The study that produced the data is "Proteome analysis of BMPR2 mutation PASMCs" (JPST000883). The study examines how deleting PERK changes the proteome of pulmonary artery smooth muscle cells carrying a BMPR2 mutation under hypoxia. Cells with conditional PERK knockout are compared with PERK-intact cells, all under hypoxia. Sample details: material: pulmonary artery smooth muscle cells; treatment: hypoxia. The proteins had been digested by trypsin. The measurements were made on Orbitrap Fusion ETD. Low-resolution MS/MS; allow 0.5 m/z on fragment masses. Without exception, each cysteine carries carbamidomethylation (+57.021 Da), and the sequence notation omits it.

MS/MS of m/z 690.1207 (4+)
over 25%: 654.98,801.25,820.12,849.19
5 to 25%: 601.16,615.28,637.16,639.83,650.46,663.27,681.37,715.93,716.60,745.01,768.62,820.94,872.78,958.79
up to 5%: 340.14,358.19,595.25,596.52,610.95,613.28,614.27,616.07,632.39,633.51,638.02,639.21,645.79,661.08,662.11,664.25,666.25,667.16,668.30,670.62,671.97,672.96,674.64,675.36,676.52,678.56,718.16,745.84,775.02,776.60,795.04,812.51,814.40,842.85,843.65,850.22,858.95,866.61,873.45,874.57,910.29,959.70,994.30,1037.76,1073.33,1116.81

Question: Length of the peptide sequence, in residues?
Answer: Peptide length = 28 residues.

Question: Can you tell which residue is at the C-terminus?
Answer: R (arginine).

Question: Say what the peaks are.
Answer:
801.25  y23 3+
820.12  y24 3+
849.19  y25 3+
745.01  y21 3+
715.93  y20 3+
601.16  y16-H2O 3+
872.78  y26 3+
639.83  y17 3+
958.79  y17 2+
1116.81  y21 2+
340.14  b5-H2O
1037.76  y19 2+
666.25  b9-H2O
358.19  b5

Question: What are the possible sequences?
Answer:
* AAASGPASASAPAAEILLTPAREERPPR (confidence 0.99)

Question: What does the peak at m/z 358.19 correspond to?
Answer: m/z 358.19: b5, the first 5 residues (AAASG), charge 1+.